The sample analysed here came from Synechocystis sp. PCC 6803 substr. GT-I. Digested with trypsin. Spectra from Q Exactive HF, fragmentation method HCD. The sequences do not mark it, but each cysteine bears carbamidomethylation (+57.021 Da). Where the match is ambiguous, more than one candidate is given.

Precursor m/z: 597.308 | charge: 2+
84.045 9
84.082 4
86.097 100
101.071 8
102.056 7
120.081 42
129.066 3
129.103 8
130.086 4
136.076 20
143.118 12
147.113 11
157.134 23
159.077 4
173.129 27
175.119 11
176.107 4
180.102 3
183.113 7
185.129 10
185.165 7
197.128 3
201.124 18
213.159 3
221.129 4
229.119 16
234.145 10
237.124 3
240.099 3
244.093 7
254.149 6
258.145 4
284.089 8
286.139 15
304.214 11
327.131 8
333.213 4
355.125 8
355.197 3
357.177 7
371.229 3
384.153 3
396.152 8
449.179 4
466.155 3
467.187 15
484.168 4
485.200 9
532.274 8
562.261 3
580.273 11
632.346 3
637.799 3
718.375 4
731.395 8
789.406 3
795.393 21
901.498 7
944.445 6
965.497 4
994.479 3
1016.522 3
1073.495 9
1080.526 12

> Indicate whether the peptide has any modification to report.
Yes. On the peptide: oxidation on M6.

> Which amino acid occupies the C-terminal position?
K, lysine.

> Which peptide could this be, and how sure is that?
IDGLSM(+15.99)EVVSK [99%]

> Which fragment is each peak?
84.045 is E-H2O immonium; 84.082 is K-NH3 immonium; 86.097 is L/I immonium; 102.056 is E immonium; 129.103 is y1-H2O; 130.086 is y1-NH3; 147.113 is y1; 201.124 is a2; 229.119 is b2; 234.145 is y2; 258.145 is a3; 286.139 is b3; 333.213 is y3; 731.395 is y7-CH4SO; 795.393 is y7; 901.498 is y9-CH4SO; 965.497 is y9; 1016.522 is y10-CH4SO; 1080.526 is y10

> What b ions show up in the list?
b2 and b3.